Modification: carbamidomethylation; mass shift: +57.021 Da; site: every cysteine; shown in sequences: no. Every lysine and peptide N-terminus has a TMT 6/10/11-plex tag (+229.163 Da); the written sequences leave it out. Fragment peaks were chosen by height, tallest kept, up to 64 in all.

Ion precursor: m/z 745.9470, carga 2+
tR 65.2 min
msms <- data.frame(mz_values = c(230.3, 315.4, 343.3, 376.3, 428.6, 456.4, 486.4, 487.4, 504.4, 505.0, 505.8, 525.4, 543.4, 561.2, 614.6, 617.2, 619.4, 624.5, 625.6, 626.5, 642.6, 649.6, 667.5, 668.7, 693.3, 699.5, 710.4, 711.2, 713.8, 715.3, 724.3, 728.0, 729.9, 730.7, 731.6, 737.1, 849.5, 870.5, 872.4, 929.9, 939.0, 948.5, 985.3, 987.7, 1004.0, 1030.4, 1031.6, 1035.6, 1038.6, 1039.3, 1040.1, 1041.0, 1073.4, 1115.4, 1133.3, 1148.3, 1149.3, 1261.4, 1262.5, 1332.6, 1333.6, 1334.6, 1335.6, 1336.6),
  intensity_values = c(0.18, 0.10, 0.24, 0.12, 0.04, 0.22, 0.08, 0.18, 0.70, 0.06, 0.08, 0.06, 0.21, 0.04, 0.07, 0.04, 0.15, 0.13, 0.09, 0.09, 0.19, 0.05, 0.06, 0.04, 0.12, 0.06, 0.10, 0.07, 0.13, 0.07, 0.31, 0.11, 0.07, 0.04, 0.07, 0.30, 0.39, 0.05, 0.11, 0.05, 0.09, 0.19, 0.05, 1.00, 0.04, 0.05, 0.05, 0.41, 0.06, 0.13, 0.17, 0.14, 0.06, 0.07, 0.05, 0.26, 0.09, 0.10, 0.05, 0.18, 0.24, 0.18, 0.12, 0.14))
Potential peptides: {"LLSVTEDQK": "99%"}
Molecular formula: C60[13C]8H117N13[15N]2O21; Bonds covered: 7 of 8; Protein: Focadhesin (FOCAD, Q5VW36); Residues: 335-343; Observed mass: 1489.879 Da; Order not fixed by the main ion series: T5-E6
Assigned peaks: 315.4: a1, 343.3: b1, 376.3: y1, 456.4: b2, 486.4: y2-H2O, 487.4: y2-NH3, 504.4: y2, 525.4: b3-H2O, 543.4: b3, 614.6: a4, 619.4: y3, 624.5: b4-H2O, 642.6: b4, 731.6: y4-NH3, 737.1: precursor-H2O++, 849.5: y5, 948.5: y6, 987.7: b7, 1035.6: y7

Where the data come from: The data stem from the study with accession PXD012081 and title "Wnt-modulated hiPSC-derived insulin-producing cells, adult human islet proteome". Sample source (organism): Homo sapiens. Conditions of this sample: run type: fraction series; material: hiPSC-derived pancreatic endocrine cells and adult pancreatic islets (mixed in TMT pool); extract: basic pH reversed-phase peptide fraction. Digestion was done with trypsin. Fragmentation: CID; instrument: Orbitrap Fusion. Fragment masses are of low resolution, good to about 0.5 m/z.